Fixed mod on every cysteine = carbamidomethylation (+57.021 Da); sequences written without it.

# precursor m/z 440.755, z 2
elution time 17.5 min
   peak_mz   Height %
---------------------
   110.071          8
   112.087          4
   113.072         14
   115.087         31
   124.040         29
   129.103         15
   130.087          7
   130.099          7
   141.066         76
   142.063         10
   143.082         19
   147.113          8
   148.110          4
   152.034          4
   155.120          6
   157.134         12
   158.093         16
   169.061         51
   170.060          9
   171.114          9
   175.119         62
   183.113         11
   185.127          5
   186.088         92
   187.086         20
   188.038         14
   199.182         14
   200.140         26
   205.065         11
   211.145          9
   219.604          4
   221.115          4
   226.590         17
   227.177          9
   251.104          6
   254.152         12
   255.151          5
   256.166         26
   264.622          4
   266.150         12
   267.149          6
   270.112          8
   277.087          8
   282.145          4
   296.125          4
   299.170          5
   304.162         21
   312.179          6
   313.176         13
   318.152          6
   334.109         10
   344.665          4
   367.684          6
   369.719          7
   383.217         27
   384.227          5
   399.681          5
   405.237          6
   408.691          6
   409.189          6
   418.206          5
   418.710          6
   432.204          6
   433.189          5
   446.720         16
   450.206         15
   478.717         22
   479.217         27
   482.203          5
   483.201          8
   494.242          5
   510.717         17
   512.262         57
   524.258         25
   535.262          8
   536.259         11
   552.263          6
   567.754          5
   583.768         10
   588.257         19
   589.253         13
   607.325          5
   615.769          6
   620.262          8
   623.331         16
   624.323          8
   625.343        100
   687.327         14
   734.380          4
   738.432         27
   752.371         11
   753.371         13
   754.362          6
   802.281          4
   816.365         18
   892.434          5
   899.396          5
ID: AAILEAHR, 99%
Theoretical neutral mass: 879.4926 Da
Intensity explained: 30%
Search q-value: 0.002
Marked peaks: 110.071 -> Imm-H | 112.087 -> Imm-R-NH3 | 115.087 -> a2 | 143.082 -> b2 | 158.093 -> y1-NH3 | 175.119 -> y1 | 256.166 -> b3 | 312.179 -> y2 | 313.176 -> y5 2+ | 369.719 -> y6 2+ | 383.217 -> y3 | 405.237 -> y7 2+ | 494.242 -> y4-H2O | 512.262 -> y4 | 607.325 -> y5-H2O | 625.343 -> y5 | 738.432 -> y6

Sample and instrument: The material is from Arabidopsis thaliana. Conditions of this sample: strain: Col-0; genotype: wild type; treatment: 15N metabolic labelling. The peptides come from proteins digested with trypsin. MS instrument: Orbitrap Exploris 240 | fragmentation: HCD.